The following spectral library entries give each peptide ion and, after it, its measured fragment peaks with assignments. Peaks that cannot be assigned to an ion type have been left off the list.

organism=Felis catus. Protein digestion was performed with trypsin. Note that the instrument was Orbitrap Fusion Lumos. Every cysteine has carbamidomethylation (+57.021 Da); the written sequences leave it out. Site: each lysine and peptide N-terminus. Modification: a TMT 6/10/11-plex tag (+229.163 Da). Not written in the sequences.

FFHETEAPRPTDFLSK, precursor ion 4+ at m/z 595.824
102.055 94 imm(E)
110.071 733 imm(H)
120.081 663 imm(F)
230.170 301 cleaved tag
231.097 38 internal ET
331.187 401 b_3++
349.243 109 a_1
376.276 329 y_1
377.239 348 b_1
395.708 371 b_4++
437.227 120 b_5-H2O++
446.233 118 b_5++
463.308 844 y_2
496.312 135 a_2
510.753 82 b_6++
524.307 999 b_2
546.271 83 b_7++
553.276 179 b_12+++
576.391 209 y_3
591.319 82 p-H2O++++
591.572 139 p-NH3++++
633.370 134 a_3
645.375 361 y_9++
661.365 213 b_3
680.893 381 y_10++
723.460 237 y_4
736.409 61 y_11-H2O++
745.415 362 y_11++
790.407 74 b_4
795.938 602 y_12++
820.405 85 b_12-H2O++
829.413 650 b_12++
838.485 44 y_5
851.455 136 y_13-H2O++
860.458 429 y_13++
902.946 135 b_13++
1036.587 210 y_7
Reliability: secure, 99%

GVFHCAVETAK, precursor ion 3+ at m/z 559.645
102.055 94 imm(E)
110.071 833 imm(H)
120.080 353 imm(F)
133.043 247 imm(C(cam))
230.170 999 cleaved tag
331.144 152 internal CAV
335.698 407 b_4++
376.276 770 y_1
415.712 664 b_5++
447.314 277 y_2
451.231 706 b_6++
533.329 791 b_3
548.362 466 y_3
670.388 408 b_4
677.403 551 y_4
776.468 480 y_5
Reliability: secure, 99%

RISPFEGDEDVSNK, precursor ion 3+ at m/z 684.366
102.055 42 imm(E)
120.081 41 imm(F)
230.170 496 cleaved tag
245.077 69 internal DE
293.698 81 b_3++
376.277 254 y_1
415.759 110 b_5++
480.280 159 b_6++
490.320 162 y_2
508.790 107 b_7++
566.305 545 b_8++
569.360 92 b_3-NH3
577.351 654 y_3
630.825 163 b_9++
676.421 230 y_4
678.365 114 p-H2O+++
679.331 67 b_10-H2O++
688.339 999 b_10++
737.871 89 b_11++
791.444 118 y_5
813.484 72 b_5-NH3
1131.599 72 b_8
1375.669 141 b_10
Reliability: secure, 99%

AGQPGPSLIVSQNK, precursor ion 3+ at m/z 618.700
230.170 414 cleaved tag
376.276 386 y_1
458.291 151 a_3
473.291 74 y_2-NH3
486.286 964 b_3
490.318 755 y_2
597.363 78 internal PSLIVS
601.350 133 y_3-NH3
640.360 776 b_5
687.395 62 y_4-H2O
688.383 137 y_4-NH3
705.407 999 y_4
787.453 101 y_5-NH3
796.448 69 a_7
804.475 657 y_5
806.433 388 b_7-H2O
824.445 462 b_7
909.530 140 a_8
917.555 160 y_6
919.512 76 b_8-H2O
937.528 589 b_8
1050.612 207 b_9
Reliability: secure, 99%

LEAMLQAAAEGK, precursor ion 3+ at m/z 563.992
101.071 115 imm(Q)
230.170 444 cleaved tag
376.276 378 y_1
433.298 381 y_2
472.297 207 b_2
543.334 210 b_3
562.339 340 y_3
633.378 339 y_4
674.375 999 b_4
787.465 208 b_5
915.515 188 b_6
Reliability: secure, 99%

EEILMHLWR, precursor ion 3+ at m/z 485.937
102.054 34 imm(E)
104.052 265 imm(M)
110.071 520 imm(H)
158.092 40 y_1-NH3
159.091 35 imm(W)
175.118 211 y_1
223.155 42 internal HL-CO
230.169 237 cleaved tag
251.149 105 internal HL
269.105 95 internal MH
272.176 42 internal LW-CO
300.169 63 internal LW
306.173 344 y_4++
344.170 77 y_2-NH3
359.212 151 b_1
361.197 264 y_2
382.190 56 internal LMH
457.253 55 y_3-NH3
460.260 103 a_2
474.280 592 y_3
488.253 876 b_2
491.764 56 b_6++
573.342 198 a_3
594.314 68 y_4-NH3
601.338 999 b_3
611.339 684 y_4
686.424 63 a_4
714.421 846 b_4
742.379 451 y_5
817.466 87 a_5
845.460 312 b_5
855.461 143 y_6
Reliability: secure, 99%